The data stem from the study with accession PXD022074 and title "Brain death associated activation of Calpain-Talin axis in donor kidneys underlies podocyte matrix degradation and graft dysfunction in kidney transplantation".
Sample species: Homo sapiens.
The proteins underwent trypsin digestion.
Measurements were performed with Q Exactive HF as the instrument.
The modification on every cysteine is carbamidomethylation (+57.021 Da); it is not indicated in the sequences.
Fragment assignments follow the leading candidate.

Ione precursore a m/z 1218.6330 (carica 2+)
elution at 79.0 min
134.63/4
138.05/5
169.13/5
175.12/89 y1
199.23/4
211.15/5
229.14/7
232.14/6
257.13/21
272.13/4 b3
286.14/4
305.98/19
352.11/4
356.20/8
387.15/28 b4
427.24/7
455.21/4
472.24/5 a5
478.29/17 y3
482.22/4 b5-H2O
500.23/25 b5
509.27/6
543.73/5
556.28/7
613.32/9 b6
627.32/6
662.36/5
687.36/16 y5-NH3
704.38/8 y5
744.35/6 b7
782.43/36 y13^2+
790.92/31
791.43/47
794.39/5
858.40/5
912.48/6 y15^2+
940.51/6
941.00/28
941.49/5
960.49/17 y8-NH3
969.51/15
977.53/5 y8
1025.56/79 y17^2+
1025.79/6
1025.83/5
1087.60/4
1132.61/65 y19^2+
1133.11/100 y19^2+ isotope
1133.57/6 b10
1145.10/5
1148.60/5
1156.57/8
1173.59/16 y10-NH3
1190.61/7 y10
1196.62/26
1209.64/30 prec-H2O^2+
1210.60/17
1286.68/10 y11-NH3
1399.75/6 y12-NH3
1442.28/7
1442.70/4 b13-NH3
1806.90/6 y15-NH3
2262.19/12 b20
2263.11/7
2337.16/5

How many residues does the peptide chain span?
It has 21 residues.

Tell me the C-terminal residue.
Arginine, R.

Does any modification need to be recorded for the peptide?
Negative.

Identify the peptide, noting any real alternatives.
GDVDILMEFLLNVTTAPEFRR 99%

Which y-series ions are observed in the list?
y1, y3, y5, y8, y10, y13, y15, y17 and y19.

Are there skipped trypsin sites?
1, on the C-terminal side of R20.